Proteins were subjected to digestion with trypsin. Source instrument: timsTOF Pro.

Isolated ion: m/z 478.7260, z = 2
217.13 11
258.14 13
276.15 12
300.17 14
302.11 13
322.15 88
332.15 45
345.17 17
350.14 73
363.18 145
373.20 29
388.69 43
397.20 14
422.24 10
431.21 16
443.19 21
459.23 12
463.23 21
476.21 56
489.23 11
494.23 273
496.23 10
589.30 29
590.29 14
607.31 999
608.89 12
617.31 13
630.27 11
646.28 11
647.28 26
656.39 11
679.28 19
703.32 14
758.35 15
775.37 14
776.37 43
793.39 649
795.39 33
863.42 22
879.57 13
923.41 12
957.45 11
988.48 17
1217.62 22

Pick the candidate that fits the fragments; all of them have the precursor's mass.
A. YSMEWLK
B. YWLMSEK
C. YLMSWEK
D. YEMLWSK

Answer: B

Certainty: 0.98
Peak identities:
258.14  y2-H2O
322.15  a2
345.17  y3-H2O
350.14  b2
363.18  y3
388.69  y6-NH3++
397.20  y6++
431.21  int(WLM)
463.23  b3
476.21  y4-H2O
494.23  y4
589.30  y5-H2O
590.29  y5-NH3
607.31  y5
775.37  y6-H2O
776.37  y6-NH3
793.39  y6